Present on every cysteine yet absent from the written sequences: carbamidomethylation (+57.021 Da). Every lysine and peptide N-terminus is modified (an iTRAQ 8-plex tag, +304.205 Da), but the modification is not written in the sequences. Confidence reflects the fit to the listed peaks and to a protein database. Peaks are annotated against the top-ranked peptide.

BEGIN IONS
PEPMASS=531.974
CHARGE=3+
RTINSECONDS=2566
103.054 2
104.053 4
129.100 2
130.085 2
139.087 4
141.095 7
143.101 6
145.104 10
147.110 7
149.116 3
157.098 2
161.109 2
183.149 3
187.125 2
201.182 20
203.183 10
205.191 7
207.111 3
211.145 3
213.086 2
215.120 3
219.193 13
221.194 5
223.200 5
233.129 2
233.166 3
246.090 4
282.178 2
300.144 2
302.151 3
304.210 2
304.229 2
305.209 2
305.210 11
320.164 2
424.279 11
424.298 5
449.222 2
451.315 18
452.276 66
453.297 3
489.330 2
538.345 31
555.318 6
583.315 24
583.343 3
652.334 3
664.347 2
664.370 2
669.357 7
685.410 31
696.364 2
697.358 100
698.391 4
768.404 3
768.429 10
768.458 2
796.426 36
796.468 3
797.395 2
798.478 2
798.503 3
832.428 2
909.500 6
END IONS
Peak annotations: {"y1+ +K": 451.315, "y2+ +S": 538.345, "y3+ +F": 685.410, "y4+ +I": 798.503, "b1+ +F": 452.276, "b2+ +M": 583.315, "b3+ +N": 697.358, "b4+ +V": 796.426, "b5+ +I": 909.500, "a1+": 424.279, "a2+": 555.318, "a3+": 669.357, "a4+": 768.429, "MN internal": 246.090, "imm(M)": 104.053, "tag ion": 305.210}
Peptide matches: {"FMNVIFSK": "firm"}
Bonds covered: 7 of 7
Organism: Arachis hypogaea
Precursor neutral mass: 1592.900 Da
Stretches of unproven order: none

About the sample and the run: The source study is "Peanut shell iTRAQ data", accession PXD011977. The sample was sourced from Arachis hypogaea. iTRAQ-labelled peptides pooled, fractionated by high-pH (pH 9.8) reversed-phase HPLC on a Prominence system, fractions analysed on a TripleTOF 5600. Sample conditions: run type: fraction series; material: shell; extract: high-pH reversed-phase peptide fraction; itraq channels: mixed treatment conditions. The peptides come from proteins digested with trypsin. Measurements were performed with TripleTOF 5600 as the instrument.